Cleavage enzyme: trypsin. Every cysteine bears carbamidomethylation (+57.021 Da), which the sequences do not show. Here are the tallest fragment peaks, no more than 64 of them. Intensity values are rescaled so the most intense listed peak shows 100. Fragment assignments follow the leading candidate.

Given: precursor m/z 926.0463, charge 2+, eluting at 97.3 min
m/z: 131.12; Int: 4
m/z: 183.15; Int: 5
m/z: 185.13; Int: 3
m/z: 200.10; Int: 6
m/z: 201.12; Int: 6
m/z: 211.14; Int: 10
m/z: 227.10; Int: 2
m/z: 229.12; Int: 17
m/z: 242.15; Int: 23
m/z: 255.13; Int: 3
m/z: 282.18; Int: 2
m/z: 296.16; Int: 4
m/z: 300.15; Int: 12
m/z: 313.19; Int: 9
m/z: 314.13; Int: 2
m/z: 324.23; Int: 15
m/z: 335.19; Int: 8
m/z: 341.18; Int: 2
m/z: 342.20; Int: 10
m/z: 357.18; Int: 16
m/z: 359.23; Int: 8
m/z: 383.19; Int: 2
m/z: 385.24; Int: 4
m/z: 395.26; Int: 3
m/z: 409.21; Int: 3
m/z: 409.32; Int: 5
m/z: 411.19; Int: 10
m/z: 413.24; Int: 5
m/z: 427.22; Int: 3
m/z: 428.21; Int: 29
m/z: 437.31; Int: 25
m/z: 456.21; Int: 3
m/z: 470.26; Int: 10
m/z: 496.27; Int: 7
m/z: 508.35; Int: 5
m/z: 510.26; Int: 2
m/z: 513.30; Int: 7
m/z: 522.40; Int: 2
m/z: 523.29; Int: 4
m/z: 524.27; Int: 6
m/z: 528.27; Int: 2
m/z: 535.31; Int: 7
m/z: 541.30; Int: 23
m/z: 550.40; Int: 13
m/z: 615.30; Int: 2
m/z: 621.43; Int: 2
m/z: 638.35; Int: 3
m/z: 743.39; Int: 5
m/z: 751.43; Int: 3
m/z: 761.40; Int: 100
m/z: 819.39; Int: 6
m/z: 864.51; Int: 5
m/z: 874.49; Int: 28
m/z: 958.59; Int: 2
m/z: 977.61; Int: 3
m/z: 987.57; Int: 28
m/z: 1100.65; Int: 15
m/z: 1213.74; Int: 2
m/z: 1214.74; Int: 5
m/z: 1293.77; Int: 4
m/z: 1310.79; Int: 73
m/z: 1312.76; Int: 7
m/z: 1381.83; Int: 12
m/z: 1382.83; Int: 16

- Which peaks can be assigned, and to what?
  335.19: y3 +TSK, 535.31: y5 +SI, 761.40: y7 +PE, 874.49: y8 +I, 987.57: y9 +I, 1100.65: y10 +I, 1213.74: y11 +L, 1310.79: y12 +P, 1381.83: y13 +A, 229.12: b2 +LD, 342.20: b3 +L, 470.26: b4 +Q, 541.30: b5 +A, 638.35: b6 +P, 751.43: b7 +L, 864.51: b8 +I, 977.61: b9 +I, 743.39: y7-H2O, 1293.77: y12-NH3, 523.29: b5-H2O, 524.27: b5-NH3, 201.12: a2, 513.30: a5, 183.15: internal-PL-CO, 200.10: internal-QA, 211.14: internal-PL, 227.10: internal-PE, 242.15: internal-LQ, 282.18: internal-APL, 313.19: internal-LQA, 314.13: internal-PES, 324.23: internal-PLI, 357.18: internal-DLQ, 395.26: internal-APLI, 427.22: internal-IPES, 428.21: internal-DLQA, 437.31: internal-PLII, 528.27: internal-PESIT, 550.40: internal-PLIII, 615.30: internal-PESITS, 1382.83: y13 iso1

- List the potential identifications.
  LDLQAPLIIIPESITSK
Match probability: 99%

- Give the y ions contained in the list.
  y3, y5, y7, y8, y9, y10, y11, y12 and y13.

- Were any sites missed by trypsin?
  The peptide contains none.

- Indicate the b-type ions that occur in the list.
  b2, b3, b4, b5, b6, b7, b8 and b9.